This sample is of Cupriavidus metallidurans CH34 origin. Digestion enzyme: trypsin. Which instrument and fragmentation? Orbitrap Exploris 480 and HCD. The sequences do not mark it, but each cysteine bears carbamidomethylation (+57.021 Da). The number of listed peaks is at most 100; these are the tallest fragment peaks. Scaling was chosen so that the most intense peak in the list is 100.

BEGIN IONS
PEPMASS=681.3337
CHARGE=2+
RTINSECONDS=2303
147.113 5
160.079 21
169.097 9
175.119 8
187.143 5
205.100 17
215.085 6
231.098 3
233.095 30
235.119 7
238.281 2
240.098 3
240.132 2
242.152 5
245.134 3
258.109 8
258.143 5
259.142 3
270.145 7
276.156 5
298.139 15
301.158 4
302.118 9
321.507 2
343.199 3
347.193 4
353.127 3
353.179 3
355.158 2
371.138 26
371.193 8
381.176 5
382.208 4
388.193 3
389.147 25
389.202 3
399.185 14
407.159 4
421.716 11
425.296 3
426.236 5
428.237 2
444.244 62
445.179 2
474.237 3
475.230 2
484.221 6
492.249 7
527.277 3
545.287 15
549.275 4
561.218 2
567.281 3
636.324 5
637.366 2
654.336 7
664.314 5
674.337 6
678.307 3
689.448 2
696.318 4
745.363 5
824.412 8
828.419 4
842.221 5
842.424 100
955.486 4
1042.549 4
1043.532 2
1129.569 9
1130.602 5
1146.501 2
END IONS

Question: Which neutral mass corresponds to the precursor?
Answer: 1360.653 Da, which is the difference m/z − 1.00728 multiplied by 2.

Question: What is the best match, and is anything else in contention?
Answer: MTSSIPAETPAEK
Match probability: 99%
Competing matches: none close

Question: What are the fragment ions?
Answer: 147.113 (y1), 276.156 (y2), 347.193 (y3), 444.244 (y4), 545.287 (y5), 674.337 (y6), 745.363 (y7), 842.424 (y8), 421.716 (y8++), 1042.549 (y10), 1129.569 (y11), 233.095 (b2), 407.159 (b4), 258.143 (y2-H2O), 426.236 (y4-H2O), 527.277 (y5-H2O), 824.412 (y8-H2O), 215.085 (b2-H2O), 302.118 (b3-H2O), 389.147 (b4-H2O), 205.100 (a2), 169.097 (internal PA), 231.098 (internal ET), 270.145 (internal TPA), 298.139 (internal PAE), 389.202 (internal TSSI), 399.185 (internal PAET), 567.281 (internal PAETPA)